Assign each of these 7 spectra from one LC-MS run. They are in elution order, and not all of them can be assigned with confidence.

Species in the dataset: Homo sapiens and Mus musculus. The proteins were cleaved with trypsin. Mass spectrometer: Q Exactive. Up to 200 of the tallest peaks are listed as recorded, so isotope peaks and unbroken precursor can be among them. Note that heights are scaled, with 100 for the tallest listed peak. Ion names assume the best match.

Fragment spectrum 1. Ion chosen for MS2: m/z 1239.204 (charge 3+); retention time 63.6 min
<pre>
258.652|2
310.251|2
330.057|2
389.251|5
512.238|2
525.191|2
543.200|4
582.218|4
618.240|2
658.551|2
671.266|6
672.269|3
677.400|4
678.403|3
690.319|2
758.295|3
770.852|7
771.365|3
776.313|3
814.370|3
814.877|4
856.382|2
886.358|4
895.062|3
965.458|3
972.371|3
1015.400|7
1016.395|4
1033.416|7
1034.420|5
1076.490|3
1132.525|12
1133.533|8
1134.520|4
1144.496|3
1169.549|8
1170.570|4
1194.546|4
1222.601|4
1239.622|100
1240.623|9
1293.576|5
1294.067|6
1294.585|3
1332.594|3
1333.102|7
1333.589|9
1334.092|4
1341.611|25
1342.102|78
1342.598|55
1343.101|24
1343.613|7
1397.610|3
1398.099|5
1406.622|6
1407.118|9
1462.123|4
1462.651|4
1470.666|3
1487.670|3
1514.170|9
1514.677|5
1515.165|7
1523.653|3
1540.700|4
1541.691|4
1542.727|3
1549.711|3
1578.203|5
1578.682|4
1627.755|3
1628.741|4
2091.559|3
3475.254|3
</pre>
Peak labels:
389.25  y3
1540.70  y15
770.85  y15^2
1627.76  y16
814.37  y16^2
1194.55  y23^2
1293.58  y25^2
1342.10  y26^2
1406.62  y27^2
1470.67  y28^2
1514.17  y29^2
1549.71  y30^2
1578.20  y31^2
1628.74  y32^2
618.24  b7
776.31  b9
1033.42  b11
1523.65  y15-17
1333.10  y26-18^2
1397.61  y27-18^2
1462.12  y28-17^2
543.20  b6-18
671.27  b8-18
758.30  b9-18
886.36  b10-18
1015.40  b11-18
512.24  PPTTD internal
672.27  b8-18 isotope
814.88  y16^2 isotope
1016.40  b11-18 isotope
1034.42  b11 isotope
1294.07  y25^2 isotope
1342.60  y26^2 isotope
1343.10  y26^2 2nd isotope
1343.61  y26^2 3rd isotope
1407.12  y27^2 isotope
1514.68  y29^2 isotope
1541.69  y15 isotope
Likeliest peptide: EASDGTGASQEPPTTDSQEAQ(deam)SPGHSSAGQEGEDTLR (confidence 0.40); else EASDGTGASQEPPTTDSQ(deam)EAQSPGHSSAGQEGEDTLR (confidence 0.40)
Positional isomers that this scan does not fully resolve.

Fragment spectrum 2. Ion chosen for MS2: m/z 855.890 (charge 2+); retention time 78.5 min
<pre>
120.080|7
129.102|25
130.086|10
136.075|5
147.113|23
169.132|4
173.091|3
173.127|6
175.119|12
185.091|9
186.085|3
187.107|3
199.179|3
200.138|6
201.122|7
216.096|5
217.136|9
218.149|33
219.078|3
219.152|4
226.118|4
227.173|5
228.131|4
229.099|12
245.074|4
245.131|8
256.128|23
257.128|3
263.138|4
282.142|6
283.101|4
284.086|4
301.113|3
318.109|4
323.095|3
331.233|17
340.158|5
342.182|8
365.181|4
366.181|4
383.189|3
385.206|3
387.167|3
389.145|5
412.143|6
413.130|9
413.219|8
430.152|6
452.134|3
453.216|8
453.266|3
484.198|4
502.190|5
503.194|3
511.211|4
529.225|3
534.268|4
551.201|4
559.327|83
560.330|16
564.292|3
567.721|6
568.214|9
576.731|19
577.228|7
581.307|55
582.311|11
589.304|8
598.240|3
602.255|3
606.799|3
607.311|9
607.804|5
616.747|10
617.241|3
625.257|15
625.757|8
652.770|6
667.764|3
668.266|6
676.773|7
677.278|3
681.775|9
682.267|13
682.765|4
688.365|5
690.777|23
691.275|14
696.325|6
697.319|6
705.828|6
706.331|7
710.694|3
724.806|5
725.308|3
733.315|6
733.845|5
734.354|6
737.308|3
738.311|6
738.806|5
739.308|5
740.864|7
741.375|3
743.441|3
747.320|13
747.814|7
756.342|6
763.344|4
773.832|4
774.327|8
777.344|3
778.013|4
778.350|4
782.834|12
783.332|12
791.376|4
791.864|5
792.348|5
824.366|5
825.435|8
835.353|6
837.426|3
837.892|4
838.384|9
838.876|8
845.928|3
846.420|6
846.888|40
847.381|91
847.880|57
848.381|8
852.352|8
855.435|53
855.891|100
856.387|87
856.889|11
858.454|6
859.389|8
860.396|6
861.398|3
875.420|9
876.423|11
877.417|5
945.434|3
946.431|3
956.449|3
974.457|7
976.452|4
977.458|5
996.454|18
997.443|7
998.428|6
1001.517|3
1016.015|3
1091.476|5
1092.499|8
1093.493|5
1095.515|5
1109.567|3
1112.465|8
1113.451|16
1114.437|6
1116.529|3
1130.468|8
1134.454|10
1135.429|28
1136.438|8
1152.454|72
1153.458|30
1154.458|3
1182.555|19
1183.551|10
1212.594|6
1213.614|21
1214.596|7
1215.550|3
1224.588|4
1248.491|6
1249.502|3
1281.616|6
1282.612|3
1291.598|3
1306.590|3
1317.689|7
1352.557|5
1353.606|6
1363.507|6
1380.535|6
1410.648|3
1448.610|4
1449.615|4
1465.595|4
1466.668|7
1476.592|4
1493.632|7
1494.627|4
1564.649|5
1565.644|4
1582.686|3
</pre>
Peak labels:
147.11  y1
218.15  y2
331.23  y3
559.33  y5
696.33  y6
859.39  y7
996.45  y8
1095.52  y9
1182.56  y10
1281.62  y11
1410.65  y12
705.83  y12^2
763.34  y13^2
791.86  y14^2
186.09  b2
301.11  b3
430.15  b4
529.23  b5
1152.45  b10
576.73  b10^2
625.26  b11^2
1380.54  b12
690.78  b12^2
1493.63  b13
747.32  b13^2
1564.65  b14
782.83  b14^2
129.10  y1-18
130.09  y1-17
200.14  y2-18
201.12  y2-17
283.10  b3-18
284.09  b3-17
412.14  b4-18
413.13  b4-17
511.21  b5-18
598.24  b6-18
697.32  b7-18
835.35  b8-17
997.44  b9-18
998.43  b9-17
1134.45  b10-18
1135.43  b10-17
567.72  b10-18^2
568.21  b10-17^2
616.75  b11-17^2
1363.51  b12-17
681.78  b12-18^2
682.27  b12-17^2
1476.59  b13-17
738.31  b13-18^2
773.83  b14-18^2
774.33  b14-17^2
1352.56  a12
846.89  parent-18^2
847.38  parent-17^2
855.89  parent^2
187.11  VS internal
217.14  MI-28 internal
229.10  PM internal
245.07  DE internal
245.13  MI internal
342.18  PMI internal
413.22  PMIA internal
136.08  immonium Y
219.15  y2 isotope
560.33  y5 isotope
577.23  b10^2 isotope
625.76  b11^2 isotope
682.77  b12-17^2 isotope
691.28  b12^2 isotope
706.33  y12^2 isotope
738.81  b13-18^2 isotope
739.31  b13-18^2 2nd isotope
783.33  b14^2 isotope
847.88  parent-17^2 isotope
848.38  parent-17^2 2nd isotope
856.39  parent^2 isotope
856.89  parent^2 2nd isotope
860.40  y7 isotope
861.40  y7 2nd isotope
1136.44  b10-17 isotope
1153.46  b10 isotope
1154.46  b10 2nd isotope
1183.55  y10 isotope
1282.61  y11 isotope
1494.63  b13 isotope
1565.64  b14 isotope
Likeliest peptide: QGDEVSVHYDPMIAK, carrying a sodium ion in place of a proton (+21.982 Da) at an undetermined site (confidence 0.90)

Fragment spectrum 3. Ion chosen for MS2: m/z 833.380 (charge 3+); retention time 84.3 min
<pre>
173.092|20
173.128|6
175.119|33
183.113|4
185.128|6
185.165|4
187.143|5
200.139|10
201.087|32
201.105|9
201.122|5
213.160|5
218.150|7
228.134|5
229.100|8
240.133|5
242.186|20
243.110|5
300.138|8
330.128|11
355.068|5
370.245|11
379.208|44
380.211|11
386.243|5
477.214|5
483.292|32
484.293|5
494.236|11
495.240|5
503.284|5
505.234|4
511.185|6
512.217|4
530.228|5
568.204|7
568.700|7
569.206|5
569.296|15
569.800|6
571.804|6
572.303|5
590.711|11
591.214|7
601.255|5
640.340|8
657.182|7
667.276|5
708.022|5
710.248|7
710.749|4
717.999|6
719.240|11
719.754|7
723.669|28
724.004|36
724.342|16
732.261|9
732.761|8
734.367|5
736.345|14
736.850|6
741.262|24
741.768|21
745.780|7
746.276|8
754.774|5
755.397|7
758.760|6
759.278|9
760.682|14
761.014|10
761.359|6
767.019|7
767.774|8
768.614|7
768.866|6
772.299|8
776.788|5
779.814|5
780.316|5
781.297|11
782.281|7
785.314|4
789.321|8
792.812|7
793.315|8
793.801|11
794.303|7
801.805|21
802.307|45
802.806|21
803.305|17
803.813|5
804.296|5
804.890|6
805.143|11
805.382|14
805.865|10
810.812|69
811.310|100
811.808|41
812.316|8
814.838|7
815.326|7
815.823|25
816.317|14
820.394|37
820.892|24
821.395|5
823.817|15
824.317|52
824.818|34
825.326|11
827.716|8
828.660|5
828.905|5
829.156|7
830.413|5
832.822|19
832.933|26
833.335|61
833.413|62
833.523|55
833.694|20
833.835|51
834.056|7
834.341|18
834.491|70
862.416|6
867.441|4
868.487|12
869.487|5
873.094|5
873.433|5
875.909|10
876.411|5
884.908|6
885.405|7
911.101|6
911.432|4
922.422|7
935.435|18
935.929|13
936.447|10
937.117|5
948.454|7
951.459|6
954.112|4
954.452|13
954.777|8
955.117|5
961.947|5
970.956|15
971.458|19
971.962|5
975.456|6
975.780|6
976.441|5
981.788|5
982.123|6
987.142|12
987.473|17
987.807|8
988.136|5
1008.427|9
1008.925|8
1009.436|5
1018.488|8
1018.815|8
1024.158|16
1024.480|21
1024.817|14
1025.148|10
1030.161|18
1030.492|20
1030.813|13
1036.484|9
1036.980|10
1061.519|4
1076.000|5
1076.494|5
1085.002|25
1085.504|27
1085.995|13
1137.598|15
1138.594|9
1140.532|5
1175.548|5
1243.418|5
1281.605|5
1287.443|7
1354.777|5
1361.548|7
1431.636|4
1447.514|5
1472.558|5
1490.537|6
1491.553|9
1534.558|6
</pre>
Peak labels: no assignments
Likeliest peptide: no reliable match

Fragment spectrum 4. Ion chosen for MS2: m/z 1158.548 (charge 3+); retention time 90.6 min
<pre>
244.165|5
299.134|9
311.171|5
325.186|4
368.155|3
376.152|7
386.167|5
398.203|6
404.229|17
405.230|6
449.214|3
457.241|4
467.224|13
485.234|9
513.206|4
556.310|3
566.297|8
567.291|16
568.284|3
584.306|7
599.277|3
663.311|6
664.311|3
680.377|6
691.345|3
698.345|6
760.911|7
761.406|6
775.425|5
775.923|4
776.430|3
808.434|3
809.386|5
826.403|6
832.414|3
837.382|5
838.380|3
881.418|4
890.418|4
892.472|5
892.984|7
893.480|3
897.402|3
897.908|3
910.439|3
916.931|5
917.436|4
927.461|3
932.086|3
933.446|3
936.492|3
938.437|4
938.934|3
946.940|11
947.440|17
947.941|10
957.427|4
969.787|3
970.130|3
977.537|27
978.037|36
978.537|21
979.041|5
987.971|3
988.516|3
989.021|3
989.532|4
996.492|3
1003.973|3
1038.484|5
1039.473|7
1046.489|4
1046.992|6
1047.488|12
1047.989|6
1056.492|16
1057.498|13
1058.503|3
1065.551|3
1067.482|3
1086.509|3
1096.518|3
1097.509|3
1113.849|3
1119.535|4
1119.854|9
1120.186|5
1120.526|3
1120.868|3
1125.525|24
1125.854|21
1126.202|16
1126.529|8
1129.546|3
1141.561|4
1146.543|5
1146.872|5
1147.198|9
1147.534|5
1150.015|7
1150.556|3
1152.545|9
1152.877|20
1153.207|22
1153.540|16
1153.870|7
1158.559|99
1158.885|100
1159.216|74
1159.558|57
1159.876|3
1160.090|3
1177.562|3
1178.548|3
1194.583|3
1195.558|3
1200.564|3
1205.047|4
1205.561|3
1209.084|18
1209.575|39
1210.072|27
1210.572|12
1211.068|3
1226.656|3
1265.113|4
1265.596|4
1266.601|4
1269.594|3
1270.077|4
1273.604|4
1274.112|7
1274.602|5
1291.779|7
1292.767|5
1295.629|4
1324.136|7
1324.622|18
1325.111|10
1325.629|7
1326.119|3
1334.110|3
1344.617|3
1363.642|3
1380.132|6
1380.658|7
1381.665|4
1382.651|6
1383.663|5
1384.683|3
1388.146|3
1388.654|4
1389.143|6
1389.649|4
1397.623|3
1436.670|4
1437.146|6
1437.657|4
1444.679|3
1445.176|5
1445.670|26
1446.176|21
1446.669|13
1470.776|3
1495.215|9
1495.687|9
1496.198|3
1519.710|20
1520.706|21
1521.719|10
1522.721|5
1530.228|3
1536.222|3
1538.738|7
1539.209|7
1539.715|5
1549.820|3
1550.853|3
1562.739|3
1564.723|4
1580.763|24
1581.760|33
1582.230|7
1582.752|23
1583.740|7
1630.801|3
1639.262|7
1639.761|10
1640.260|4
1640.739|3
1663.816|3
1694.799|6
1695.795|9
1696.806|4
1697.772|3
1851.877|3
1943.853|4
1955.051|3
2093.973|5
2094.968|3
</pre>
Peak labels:
404.23  y3
567.29  y4
680.38  y5
808.43  y6
936.49  y7
1065.55  y8
1194.58  y9
1295.63  y10
1382.65  y11
1580.76  y13
1695.80  y14
916.93  y15^2
1003.97  y17^2
2093.97  y18
1047.49  y18^2
1209.58  y21^2
1274.11  y22^2
1324.62  y23^2
1445.67  y25^2
1495.22  y26^2
1538.74  y27^2
1582.23  y28^2
1639.26  y29^2
1125.53  y30^3
311.17  b3
398.20  b4
485.23  b5
584.31  b6
698.35  b7
826.40  b8
927.46  b9
1056.49  b10
1380.66  b13
947.44  b18^2
1046.49  b20^2
1205.05  b23^2
1269.59  b24^2
1397.62  b26^2
1177.56  y9-17
1562.74  y13-18
1200.56  y21-18^2
1265.60  y22-17^2
1380.13  y24-17^2
1436.67  y25-18^2
1437.15  y25-17^2
1530.23  y27-17^2
467.22  b5-18
566.30  b6-18
809.39  b8-17
910.44  b9-17
1038.48  b10-18
1039.47  b10-17
1363.64  b13-17
881.42  b17-17^2
938.44  b18-18^2
457.24  a5
556.31  a6
1152.55  parent-18^3
299.13  PNS internal
325.19  PQV internal
368.16  EQQ-18 internal
386.17  EQQ internal
599.28  PNSSVN internal
405.23  y3 isotope
917.44  y15^2 isotope
938.93  b18-18^2 isotope
947.94  b18^2 isotope
1046.99  b20^2 isotope
1047.99  y18^2 isotope
1057.50  b10 isotope
1058.50  b10 2nd isotope
1125.85  y30^3 isotope
1152.88  parent-18^3 isotope
1153.21  parent-18^3 2nd isotope
1153.54  parent-18^3 3rd isotope
1210.07  y21^2 isotope
1210.57  y21^2 2nd isotope
1211.07  y21^2 3rd isotope
1381.67  b13 isotope
1383.66  y11 isotope
1437.66  y25-17^2 isotope
1446.18  y25^2 isotope
1446.67  y25^2 2nd isotope
1581.76  y13 isotope
1582.75  y13 2nd isotope
1639.76  y29^2 isotope
1640.26  y29^2 2nd isotope
1696.81  y14 isotope
2094.97  y18 isotope
Likeliest peptide: VPNSSVNQTEPQVSSSHN(deam)PTSTEEQQLYWAK (confidence 0.90)
Modifications: deamidation on N18
Matched intensity: 46%
Species: Homo sapiens

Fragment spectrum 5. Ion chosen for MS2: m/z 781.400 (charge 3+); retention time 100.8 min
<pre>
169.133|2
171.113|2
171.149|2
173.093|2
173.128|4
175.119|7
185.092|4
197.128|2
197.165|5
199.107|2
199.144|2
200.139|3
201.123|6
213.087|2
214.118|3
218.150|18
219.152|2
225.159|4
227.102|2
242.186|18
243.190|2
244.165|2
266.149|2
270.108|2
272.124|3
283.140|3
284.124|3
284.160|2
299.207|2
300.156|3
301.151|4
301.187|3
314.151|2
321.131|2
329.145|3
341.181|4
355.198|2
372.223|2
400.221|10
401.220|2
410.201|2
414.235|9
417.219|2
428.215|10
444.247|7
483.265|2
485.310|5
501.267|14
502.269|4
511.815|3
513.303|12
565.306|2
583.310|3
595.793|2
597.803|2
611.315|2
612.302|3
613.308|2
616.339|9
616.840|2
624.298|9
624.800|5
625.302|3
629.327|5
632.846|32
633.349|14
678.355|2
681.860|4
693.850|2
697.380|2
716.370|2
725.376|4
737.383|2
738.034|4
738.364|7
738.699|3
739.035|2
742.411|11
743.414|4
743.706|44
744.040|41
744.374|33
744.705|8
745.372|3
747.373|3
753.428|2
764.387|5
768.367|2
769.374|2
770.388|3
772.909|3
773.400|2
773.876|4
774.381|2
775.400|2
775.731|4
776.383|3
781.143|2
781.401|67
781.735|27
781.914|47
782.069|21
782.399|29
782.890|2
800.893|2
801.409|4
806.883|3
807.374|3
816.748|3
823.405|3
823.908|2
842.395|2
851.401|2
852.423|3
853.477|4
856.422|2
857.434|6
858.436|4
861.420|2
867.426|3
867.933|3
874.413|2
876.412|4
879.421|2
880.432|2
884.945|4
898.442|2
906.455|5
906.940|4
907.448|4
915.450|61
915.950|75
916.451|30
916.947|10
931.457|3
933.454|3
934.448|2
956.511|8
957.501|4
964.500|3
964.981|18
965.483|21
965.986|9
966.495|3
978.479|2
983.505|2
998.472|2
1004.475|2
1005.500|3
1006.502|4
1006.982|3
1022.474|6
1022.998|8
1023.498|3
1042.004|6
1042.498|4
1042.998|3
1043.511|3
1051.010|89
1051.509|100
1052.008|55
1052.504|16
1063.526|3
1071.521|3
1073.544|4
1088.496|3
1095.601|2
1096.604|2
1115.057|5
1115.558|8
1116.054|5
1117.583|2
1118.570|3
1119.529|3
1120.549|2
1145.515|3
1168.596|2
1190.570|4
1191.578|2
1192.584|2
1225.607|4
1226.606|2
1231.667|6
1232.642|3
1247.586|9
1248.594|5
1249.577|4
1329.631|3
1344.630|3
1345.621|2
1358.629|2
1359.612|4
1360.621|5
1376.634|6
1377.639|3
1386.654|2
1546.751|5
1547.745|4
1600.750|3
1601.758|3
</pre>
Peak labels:
218.15  y2
444.25  y4
501.27  y5
629.33  y6
742.41  y7
857.43  y8
956.51  y9
1190.57  y11
595.79  y11^2
1247.59  y12
624.30  y12^2
1376.63  y13
1546.75  y15
773.88  y15^2
823.41  y16^2
915.45  y18^2
964.98  y19^2
1051.01  y21^2
1115.06  y22^2
743.71  y22^3
242.19  b2
299.21  b3
414.24  b4
513.30  b5
853.48  b9
1095.60  b11
693.85  b14^2
800.89  b16^2
200.14  y2-18
201.12  y2-17
611.32  y6-18
612.30  y6-17
725.38  y7-17
1358.63  y13-18
1359.61  y13-17
906.94  y18-17^2
1042.00  y21-18^2
225.16  b2-17
199.11  b4-17^2
1231.67  b13-18
1232.64  b13-17
616.34  b13-18^2
485.31  a5
775.40  parent-18^3
775.73  parent-17^3
781.40  parent^3
169.13  VP-28 internal
171.11  GL internal
185.09  PS internal
197.13  VP internal
227.10  PE internal
266.15  VPS-18 internal
272.12  GDV internal
283.14  QGP internal
284.12  EGP internal
284.16  VPS internal
300.16  GLE internal
301.15  KGD internal
341.18  PSVG internal
400.22  KGDV internal
583.31  PSVGLE internal
219.15  y2 isotope
243.19  b2 isotope
401.22  KGDV internal isotope
502.27  y5 isotope
613.31  y6-17 isotope
616.84  b13-18^2 isotope
624.80  y12^2 isotope
625.30  y12^2 2nd isotope
743.41  y7 isotope
744.04  y22^3 isotope
744.37  y22^3 2nd isotope
744.71  y22^3 3rd isotope
774.38  y15^2 isotope
781.74  parent^3 isotope
782.07  parent^3 2nd isotope
782.40  parent^3 3rd isotope
823.91  y16^2 isotope
858.44  y8 isotope
907.45  y18-17^2 isotope
915.95  y18^2 isotope
916.45  y18^2 2nd isotope
916.95  y18^2 3rd isotope
965.48  y19^2 isotope
965.99  y19^2 2nd isotope
966.50  y19^2 3rd isotope
1042.50  y21-18^2 isotope
1043.00  y21-18^2 2nd isotope
1051.51  y21^2 isotope
1052.01  y21^2 2nd isotope
1052.50  y21^2 3rd isotope
1096.60  b11 isotope
1115.56  y22^2 isotope
1116.05  y22^2 2nd isotope
1191.58  y11 isotope
1192.58  y11 2nd isotope
1248.59  y12 isotope
1360.62  y13-17 isotope
1377.64  y13 isotope
1547.75  y15 isotope
Likeliest peptide: IKGDVPSVGLEGPDVDLQGPEAK, carrying a sodium ion in place of a proton (+21.982 Da) at an undetermined site (confidence 0.90)
Species: Homo sapiens

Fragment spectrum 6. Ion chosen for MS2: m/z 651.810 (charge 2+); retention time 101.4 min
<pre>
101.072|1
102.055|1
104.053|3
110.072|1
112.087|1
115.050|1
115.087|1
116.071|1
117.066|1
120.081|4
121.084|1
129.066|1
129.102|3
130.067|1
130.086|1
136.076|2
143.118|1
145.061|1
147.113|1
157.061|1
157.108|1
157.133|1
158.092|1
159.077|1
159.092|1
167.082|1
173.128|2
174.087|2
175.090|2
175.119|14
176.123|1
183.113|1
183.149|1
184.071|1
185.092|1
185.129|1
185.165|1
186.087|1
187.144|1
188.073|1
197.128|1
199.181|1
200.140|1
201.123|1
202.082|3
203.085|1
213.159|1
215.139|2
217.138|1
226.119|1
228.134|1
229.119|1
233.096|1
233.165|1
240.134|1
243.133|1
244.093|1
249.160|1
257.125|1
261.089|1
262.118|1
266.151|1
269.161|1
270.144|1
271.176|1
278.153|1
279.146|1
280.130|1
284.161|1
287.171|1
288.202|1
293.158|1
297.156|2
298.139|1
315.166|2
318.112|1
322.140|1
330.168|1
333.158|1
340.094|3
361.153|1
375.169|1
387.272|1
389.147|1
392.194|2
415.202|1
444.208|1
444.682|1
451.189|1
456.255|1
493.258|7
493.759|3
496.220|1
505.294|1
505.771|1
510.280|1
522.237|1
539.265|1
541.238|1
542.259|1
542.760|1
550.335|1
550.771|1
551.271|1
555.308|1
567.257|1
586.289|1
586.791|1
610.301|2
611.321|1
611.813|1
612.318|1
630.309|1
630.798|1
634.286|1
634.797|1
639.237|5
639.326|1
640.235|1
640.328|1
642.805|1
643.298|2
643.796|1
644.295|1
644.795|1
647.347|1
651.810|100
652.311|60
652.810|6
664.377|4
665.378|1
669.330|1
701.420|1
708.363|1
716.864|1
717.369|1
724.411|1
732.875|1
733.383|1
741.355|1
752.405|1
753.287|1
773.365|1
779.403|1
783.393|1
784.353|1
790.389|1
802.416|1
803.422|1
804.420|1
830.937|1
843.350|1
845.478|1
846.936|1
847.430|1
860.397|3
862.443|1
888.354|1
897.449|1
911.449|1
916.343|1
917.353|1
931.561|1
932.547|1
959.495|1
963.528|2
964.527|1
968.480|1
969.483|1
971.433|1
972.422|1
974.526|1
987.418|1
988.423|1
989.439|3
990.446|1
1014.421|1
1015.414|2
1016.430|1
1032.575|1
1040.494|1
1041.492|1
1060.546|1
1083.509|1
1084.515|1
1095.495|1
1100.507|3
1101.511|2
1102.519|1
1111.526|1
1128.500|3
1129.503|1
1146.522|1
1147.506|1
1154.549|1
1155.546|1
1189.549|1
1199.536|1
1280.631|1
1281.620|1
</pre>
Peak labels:
175.12  y1
288.20  y2
387.27  y3
550.34  y4
664.38  y5
779.40  y6
963.53  y8
550.77  y9^2
586.29  y10^2
340.09  b3
639.24  b6
753.29  b7
916.34  b8
1015.41  b9
1128.50  b10
157.11  y1-18
158.09  y1-17
271.18  y2-17
647.35  y5-17
1083.51  y9-17
542.26  y9-17^2
1154.55  y10-17
888.35  a8
987.42  a9
1100.51  a10
642.81  parent-18^2
643.30  parent-17^2
651.81  parent^2
104.05  immonium M
112.09  immonium R-17
136.08  immonium Y
176.12  y1 isotope
542.76  y9-17^2 isotope
551.27  y9^2 isotope
586.79  y10^2 isotope
640.24  b6 isotope
643.80  parent-17^2 isotope
644.30  parent-17^2 2nd isotope
644.80  parent-17^2 3rd isotope
652.31  parent^2 isotope
652.81  parent^2 2nd isotope
665.38  y5 isotope
917.35  b8 isotope
964.53  y8 isotope
988.42  a9 isotope
1084.52  y9-17 isotope
1101.51  a10 isotope
1102.52  a10 2nd isotope
1129.50  b10 isotope
1155.55  y10-17 isotope
Likeliest peptide: MADALDNYVIR with a sodium ion in place of a proton (+21.982 Da); the site is not settled (confidence 0.90)
Species: Homo sapiens

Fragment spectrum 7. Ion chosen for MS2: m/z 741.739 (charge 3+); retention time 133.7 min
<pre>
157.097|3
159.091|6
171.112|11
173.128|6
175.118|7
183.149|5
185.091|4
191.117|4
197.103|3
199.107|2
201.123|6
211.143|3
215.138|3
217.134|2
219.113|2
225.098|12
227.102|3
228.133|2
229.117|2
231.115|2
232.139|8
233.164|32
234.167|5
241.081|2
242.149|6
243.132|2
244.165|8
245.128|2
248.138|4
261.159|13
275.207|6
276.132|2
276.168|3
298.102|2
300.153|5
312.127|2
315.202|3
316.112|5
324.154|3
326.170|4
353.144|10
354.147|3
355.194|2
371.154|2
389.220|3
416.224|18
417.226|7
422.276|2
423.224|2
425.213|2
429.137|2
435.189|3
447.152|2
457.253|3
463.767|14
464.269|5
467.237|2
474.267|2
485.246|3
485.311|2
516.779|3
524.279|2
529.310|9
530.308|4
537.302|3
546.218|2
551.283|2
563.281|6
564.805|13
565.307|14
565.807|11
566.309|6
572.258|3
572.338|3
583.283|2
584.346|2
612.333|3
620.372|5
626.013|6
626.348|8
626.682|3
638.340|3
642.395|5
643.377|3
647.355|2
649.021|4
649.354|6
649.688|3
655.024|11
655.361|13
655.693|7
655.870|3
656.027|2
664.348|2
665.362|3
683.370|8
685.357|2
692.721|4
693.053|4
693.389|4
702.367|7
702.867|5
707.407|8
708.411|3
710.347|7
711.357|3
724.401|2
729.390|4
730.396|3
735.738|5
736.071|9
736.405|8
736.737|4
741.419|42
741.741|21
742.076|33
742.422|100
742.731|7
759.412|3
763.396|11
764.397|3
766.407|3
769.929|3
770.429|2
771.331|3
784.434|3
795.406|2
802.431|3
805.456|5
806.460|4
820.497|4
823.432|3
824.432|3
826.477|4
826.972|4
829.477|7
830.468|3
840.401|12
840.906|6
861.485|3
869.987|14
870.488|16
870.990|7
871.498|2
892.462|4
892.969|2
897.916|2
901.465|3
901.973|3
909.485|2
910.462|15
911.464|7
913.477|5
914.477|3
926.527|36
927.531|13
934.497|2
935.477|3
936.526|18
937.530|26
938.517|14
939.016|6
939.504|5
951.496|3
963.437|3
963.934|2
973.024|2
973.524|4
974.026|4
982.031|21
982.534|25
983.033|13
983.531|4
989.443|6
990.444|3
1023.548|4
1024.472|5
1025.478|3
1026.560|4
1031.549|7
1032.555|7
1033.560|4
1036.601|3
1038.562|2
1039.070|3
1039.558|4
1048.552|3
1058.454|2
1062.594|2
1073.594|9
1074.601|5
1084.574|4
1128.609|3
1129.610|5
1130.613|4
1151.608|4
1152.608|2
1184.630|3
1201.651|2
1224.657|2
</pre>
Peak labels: no assignments
Likeliest peptide: unidentified